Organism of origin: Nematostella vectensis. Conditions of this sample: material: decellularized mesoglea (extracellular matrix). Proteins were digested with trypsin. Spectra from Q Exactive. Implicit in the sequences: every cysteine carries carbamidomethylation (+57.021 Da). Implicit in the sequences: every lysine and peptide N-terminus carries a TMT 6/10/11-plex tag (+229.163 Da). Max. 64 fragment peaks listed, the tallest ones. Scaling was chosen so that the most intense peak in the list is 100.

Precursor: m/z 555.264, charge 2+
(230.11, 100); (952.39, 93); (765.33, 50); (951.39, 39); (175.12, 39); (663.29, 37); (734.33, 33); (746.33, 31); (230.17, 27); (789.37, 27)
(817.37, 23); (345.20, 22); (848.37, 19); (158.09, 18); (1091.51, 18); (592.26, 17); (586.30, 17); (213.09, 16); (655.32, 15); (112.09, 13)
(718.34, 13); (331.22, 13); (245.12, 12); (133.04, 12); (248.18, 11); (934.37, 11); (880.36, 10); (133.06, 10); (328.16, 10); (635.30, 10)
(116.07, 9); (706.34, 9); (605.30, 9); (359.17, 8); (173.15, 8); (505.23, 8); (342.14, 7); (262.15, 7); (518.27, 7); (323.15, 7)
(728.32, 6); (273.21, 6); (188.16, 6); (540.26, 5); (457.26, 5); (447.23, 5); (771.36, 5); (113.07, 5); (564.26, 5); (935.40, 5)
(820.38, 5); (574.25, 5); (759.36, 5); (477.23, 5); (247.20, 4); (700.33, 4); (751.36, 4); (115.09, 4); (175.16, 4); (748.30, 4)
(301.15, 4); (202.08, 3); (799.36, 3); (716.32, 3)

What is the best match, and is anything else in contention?
DCSAANSR (very strong)

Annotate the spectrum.
- 230.11: SAA internal
- 765.33: y7
- 175.12: y1
- 663.29: b4
- 734.33: b5
- 230.17: intact tag
- 345.20: b1
- 848.37: b6
- 158.09: y1-17
- 592.26: b3
- 112.09: immonium R-17
- 245.12: y2-17
- 133.04: immonium C(cam)
- 635.30: a4
- 706.34: a5
- 605.30: y6
- 359.17: y3-17
- 505.23: b2
- 262.15: y2
- 518.27: y5
- 447.23: y4
- 564.26: a3
- 820.38: a6
- 574.25: b3-18
- 477.23: a2
- 748.30: y7-17
- 716.32: b5-18